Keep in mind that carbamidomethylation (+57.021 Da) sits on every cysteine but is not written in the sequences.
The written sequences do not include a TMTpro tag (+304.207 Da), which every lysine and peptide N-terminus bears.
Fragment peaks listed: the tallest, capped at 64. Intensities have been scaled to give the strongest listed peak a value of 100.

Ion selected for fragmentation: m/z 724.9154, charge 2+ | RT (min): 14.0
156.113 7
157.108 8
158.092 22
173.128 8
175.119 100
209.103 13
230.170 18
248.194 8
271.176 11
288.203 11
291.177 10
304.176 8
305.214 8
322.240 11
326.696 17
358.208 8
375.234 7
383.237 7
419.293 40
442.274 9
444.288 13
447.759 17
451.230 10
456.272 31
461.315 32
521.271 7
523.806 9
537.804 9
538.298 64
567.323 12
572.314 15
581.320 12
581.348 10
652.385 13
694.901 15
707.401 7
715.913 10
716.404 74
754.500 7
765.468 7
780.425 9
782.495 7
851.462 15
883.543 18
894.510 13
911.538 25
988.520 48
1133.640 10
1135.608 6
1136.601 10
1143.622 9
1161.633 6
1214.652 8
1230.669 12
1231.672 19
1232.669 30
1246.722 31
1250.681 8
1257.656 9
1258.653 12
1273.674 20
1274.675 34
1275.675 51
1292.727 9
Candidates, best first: {"RHALEYSLR": "99%"}
Elemental formula: C58[13C]7H106N18[15N]2O17; Calculated monoisotopic mass: 1447.8220 Da; Precursor error: -4.0 ppm; Matched intensity: 60%; Cleavages seen: 8 of 8; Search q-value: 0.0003; Protein match: Limbic system-associated membrane protein (Lsamp, Q62813); Taxon: Rattus norvegicus; Measured neutral mass: 1447.816 Da; Order not shown by the fragments: none
Fragment assignments:
157.108: y1-H2O
158.092: y1-NH3
175.119: y1
209.103: int HA
271.176: y2-NH3
288.203: y2
305.214: tag ion
358.208: y3-NH3
375.234: y3
383.237: b4-NH3++
447.759: b5-NH3++
451.230: int HALE
456.272: b5++
461.315: b1
521.271: y4-NH3
537.804: b6++
538.298: y4
572.314: b7-H2O++
581.320: b7++
581.348: b2-NH3
652.385: b3-NH3
715.913: precursor-H2O++
716.404: precursor-NH3++
754.500: a4
765.468: b4-NH3
780.425: y6
782.495: b4
851.462: y7
883.543: a5
894.510: b5-NH3
911.538: b5
988.520: y8
1133.640: a7
1143.622: b7-H2O
1161.633: b7

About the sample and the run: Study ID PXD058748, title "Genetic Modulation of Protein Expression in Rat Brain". The sample under study is from Rattus norvegicus. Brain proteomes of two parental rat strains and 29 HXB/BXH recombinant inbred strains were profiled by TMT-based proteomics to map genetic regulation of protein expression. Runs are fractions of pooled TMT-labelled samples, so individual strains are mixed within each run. Sample conditions: material: whole brain. Protease: trypsin. Data were collected with HCD fragmentation on Orbitrap Fusion.